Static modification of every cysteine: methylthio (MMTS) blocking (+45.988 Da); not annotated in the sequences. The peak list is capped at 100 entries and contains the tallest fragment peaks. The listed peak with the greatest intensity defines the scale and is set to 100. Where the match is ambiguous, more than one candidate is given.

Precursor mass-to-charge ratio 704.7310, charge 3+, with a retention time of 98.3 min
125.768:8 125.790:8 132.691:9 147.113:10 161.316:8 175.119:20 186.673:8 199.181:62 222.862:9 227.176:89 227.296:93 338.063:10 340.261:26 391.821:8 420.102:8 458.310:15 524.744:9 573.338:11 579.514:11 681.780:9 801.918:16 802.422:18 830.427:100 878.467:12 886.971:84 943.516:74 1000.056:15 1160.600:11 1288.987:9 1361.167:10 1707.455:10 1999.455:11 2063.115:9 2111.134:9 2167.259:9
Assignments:
175.119: y(1) +R
458.310: y(4) +AVI
573.338: y(5) +D
1160.600: y(10)
801.918: y(14)^2
830.427: y(15)^2 +G
886.971: y(16)^2 +L
943.516: y(17)^2 +I
1000.056: y(18)^2 +L
227.176: b(2) +IL
340.261: b(3) +I
199.181: a(2)
802.422: y(14)^2+i
First choice: ILILGATNRPFDLDDAVIR
Posterior probability: 99%
Competing matches: none close
Chemical formula: C95H158N26O28
Matched intensity: 65%
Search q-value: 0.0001
Order not shown by the fragments: A6-R9, P10-D14, A16-I18

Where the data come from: The sample analysed here came from Arabidopsis thaliana. Sample details: strain: Col-0; material: seedlings, 7-day-old; extract: streptavidin pull-down of biotinylated proteins, on-bead trypsin digest. Digestion enzyme: trypsin. MS instrument: Orbitrap Exploris 480 | fragmentation: HCD.